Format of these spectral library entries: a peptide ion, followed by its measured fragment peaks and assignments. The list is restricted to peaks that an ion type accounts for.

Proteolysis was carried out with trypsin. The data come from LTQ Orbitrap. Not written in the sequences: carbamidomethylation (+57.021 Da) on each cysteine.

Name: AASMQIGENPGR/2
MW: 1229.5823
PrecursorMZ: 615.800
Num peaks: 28
115.086 55 a2+
143.082 141 b2+
158.091 31 y1-NH3+
175.120 109 y1+
187.072 43 int GE
191.086 100 int SM-CO
212.103 121 b3-H2O+
219.080 77 int SM
230.116 282 b3+
232.139 30 y2+
312.169 136 y3-NH3+
329.196 188 y3+
333.161 30 a4+
343.140 33 b4-H2O+
361.158 33 b4+
426.208 66 y4-NH3+
426.720 65 y8-H2O++
443.237 197 y4+
489.215 37 b5+
501.244 44 y9++
572.276 83 y5+
629.302 999 y6+
742.385 671 y7+
852.441 56 y8-H2O+
853.418 201 y8-NH3+
870.441 398 y8+
1001.499 244 y9+
1088.508 127 y10+
Confidence: 0.99

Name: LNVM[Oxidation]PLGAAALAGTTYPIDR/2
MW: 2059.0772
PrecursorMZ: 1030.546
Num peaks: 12
136.075 355 imm(Y)
175.120 222 y1+
228.135 419 b2+
327.203 400 b3+
483.254 160 y4-NH3+
500.281 218 y4+
922.455 200 y8+
993.514 260 y9+
1177.624 217 y11+
1248.655 257 y12+
1376.691 314 y14+
1586.844 999 y16+
Confidence: 0.99

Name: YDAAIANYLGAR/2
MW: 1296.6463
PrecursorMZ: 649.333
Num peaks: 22
136.076 321 imm(Y)
157.132 35 int AI-CO
175.119 94 y1+
185.130 36 int AI
187.071 36 int DA
251.105 128 a2+
256.168 45 int AAI
258.108 111 int DAA
279.098 514 b2+
303.179 95 y3+
349.151 78 int ANY
350.134 440 b3+
393.177 57 a4+
421.172 113 b4+
579.321 70 y5+
693.370 241 y6+
747.383 42 y7-NH3+
764.407 999 y7+
877.491 518 y8+
948.516 305 y9+
1019.564 276 y10+
1134.603 127 y11+
Confidence: 0.99

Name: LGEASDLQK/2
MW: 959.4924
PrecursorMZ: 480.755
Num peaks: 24
129.102 260 y1-H2O+
130.086 102 y1-NH3+
131.081 76 int AS-CO
143.118 431 a2+
147.113 220 y1+
159.077 79 int AS
171.113 354 b2+
187.071 127 int GE
242.150 73 int LQ
257.161 180 y2-H2O+
274.105 102 int ASD
275.172 228 y2+
300.157 123 b3+
387.186 87 y7-NH3++
388.259 204 y3+
503.288 139 y4+
555.251 67 b6-H2O+
573.258 107 b6+
590.315 340 y5+
661.353 435 y6+
772.387 94 y7-H2O+
790.390 269 y7+
829.401 97 y8-H2O+
847.419 999 y8+
Confidence: 0.99

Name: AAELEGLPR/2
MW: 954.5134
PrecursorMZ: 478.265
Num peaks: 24
115.087 272 a2+
143.082 449 b2+
173.092 70 int AE-CO
175.119 169 y1+
183.149 113 int LP-CO
187.071 53 int EG
201.086 117 int AE
211.143 46 int LP
215.139 166 int EL-CO
225.124 77 int EL-H2O
243.133 107 int EL
244.130 38 a3+
255.145 309 y2-NH3+
272.123 285 b3+
272.174 256 y2+
300.156 35 int LEG
314.169 39 int AEL
442.278 906 y4+
553.310 127 y5-H2O+
571.320 999 y5+
684.406 789 y6+
795.444 151 y7-H2O+
813.448 500 y7+
884.489 71 y8+
Confidence: 0.99